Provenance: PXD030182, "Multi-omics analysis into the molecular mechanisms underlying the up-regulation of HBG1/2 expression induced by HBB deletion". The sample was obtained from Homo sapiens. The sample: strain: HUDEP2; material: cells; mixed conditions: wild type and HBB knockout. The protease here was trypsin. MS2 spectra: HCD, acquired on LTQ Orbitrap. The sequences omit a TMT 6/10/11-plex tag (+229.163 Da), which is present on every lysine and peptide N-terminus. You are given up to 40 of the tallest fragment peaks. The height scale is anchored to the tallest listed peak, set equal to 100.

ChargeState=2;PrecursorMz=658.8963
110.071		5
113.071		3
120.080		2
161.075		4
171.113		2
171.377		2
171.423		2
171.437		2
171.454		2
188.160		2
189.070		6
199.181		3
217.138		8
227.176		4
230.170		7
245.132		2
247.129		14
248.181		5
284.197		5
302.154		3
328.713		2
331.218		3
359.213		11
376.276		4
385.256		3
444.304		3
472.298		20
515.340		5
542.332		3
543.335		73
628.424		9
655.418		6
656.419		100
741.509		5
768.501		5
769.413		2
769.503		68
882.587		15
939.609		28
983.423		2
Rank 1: ELAILLGMLD
Reliability: 90%
PTMs: only the fixed ones | Chemical formula: C57[13C]4H106N11[15N]O17S | Precursor mass error: +11.9 ppm | Bond coverage: 8 of 9 | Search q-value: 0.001 | Taxon: Homo sapiens | Precursor neutral mass: 1315.778 Da | Specificity: one end was not made by the enzyme | Order taken from the database: L9-D10
Peak assignments: 161.075 -> int GM-CO | 171.113 -> int LG | 189.070 -> int GM | 199.181 -> int IL-CO | 217.138 -> int ML-CO | 227.176 -> int IL | 230.170 -> cleaved tag | 245.132 -> int ML | 247.129 -> y2 | 284.197 -> int LLG | 302.154 -> int LGM | 331.218 -> a1 | 359.213 -> b1 | 444.304 -> a2 | 472.298 -> b2 | 515.340 -> a3 | 543.335 -> b3 | 628.424 -> a4 | 656.419 -> b4 | 741.509 -> a5 | 769.503 -> b5 | 882.587 -> b6 | 939.609 -> b7